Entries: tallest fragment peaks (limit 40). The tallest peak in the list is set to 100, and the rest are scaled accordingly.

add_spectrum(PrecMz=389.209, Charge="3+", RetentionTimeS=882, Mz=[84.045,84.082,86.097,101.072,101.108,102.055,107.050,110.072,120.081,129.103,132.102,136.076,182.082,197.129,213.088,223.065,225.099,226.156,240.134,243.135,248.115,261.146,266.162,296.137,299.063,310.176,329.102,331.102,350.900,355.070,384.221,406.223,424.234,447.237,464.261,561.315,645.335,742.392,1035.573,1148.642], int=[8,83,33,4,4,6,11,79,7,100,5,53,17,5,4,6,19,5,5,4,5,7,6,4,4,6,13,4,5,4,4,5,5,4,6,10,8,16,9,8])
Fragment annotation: 84.082 = immonium K-NH3, 101.108 = immonium K, 110.072 = immonium H, 136.076 = immonium Y, 182.082 = y1, 225.099 = b2, 261.146 = b5²⁺, 296.137 = b3, 310.176 = y2, 406.223 = b4-H2O, 424.234 = b4, 447.237 = y3, 464.261 = int. PTHK, 561.315 = int. PPTHK, 645.335 = y5, 742.392 = y6
Candidates:
1) HSAKPPTHKY (confidence 99%)
Modifications: none; Molecular formula: C53H80N16O14; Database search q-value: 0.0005; Species: Homo sapiens; Measured neutral mass: 1164.605 Da

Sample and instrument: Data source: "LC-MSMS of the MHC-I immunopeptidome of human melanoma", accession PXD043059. Organism: Homo sapiens. Conditions of this sample: extract: MHC class I immunoprecipitated peptides. Protease: none. Run on orbitrap.